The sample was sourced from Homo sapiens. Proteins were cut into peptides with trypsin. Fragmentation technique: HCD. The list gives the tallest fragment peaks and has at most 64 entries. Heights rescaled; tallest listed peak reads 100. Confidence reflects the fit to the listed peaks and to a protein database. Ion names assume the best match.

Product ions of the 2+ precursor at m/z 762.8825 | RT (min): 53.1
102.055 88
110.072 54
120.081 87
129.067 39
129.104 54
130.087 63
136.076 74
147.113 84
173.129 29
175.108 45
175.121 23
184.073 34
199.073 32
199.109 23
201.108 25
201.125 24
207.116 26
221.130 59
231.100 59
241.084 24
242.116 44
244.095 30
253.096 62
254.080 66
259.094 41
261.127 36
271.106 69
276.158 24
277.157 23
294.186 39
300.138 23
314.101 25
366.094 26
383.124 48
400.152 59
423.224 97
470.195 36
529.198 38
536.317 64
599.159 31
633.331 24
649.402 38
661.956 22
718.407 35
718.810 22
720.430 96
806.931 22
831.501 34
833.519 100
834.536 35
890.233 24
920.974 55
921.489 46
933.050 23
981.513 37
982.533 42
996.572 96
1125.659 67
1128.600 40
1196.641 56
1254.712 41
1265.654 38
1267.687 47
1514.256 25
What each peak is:
E immonium	102.055
F immonium	120.081
a1+	129.067
y1-H2O+	129.104
y1-NH3+	130.087
Y immonium	136.076
y1+	147.113
int EE-CO	231.100
int EE-H2O	241.084
int NE	244.095
b2-H2O+	253.096
b2-NH3+	254.080
int EE	259.094
b2+	271.106
y2+	276.158
int YL	277.157
b3-NH3+	383.124
b3+	400.152
y3+	423.224
b4+	529.198
y4+	536.317
y5+	649.402
y6+	720.430
y7+	833.519
y8+	996.572
Best hit: (+42.01)-NNEEYLALIFEK
ID confidence: 0.99
Share of listed intensity explained: 53% | Bonds covered: 10 of 11 | Precursor neutral mass: 1523.750 Da | Stretches of unproven order: N1-N2